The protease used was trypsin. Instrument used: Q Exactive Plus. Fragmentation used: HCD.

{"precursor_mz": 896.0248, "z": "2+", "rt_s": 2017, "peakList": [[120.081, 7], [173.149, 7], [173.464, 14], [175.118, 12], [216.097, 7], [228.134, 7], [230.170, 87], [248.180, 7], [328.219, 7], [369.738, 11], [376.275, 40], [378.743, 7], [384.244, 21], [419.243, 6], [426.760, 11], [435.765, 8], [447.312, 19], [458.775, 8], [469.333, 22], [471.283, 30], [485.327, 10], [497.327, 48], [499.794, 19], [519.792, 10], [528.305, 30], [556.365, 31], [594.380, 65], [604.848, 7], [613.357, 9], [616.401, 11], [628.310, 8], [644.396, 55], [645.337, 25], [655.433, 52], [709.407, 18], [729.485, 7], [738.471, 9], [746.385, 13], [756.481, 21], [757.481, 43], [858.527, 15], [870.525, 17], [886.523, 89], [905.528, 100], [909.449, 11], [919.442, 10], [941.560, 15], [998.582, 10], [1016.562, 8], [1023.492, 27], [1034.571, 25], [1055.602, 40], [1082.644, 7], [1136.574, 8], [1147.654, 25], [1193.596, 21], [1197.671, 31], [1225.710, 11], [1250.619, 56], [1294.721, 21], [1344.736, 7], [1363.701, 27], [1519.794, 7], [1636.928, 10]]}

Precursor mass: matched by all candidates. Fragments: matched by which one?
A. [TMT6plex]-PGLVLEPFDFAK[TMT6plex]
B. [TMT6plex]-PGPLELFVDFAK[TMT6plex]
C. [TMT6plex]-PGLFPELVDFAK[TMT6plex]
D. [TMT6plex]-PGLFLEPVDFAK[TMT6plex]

D, which is [TMT6plex]-PGLFLEPVDFAK[TMT6plex]. Matches (b and y ions) = 10 for A, 8 for B, 12 for C and 16 for D.

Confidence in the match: confident
Fragment matches:
* 120.081 = immonium F
* 230.170 = intact tag
* 376.275 = y1
* 384.244 = b2
* 447.312 = y2
* 469.333 = a3
* 497.327 = b3
* 594.380 = y3
* 616.401 = a4
* 644.396 = b4
* 709.407 = y4
* 729.485 = a5
* 757.481 = b5
* 858.527 = a6
* 886.523 = b6
* 905.528 = y6
* 1016.562 = y7-18
* 1034.571 = y7
* 1082.644 = b8
* 1147.654 = y8
* 1197.671 = b9
* 1294.721 = y9
* 1344.736 = b10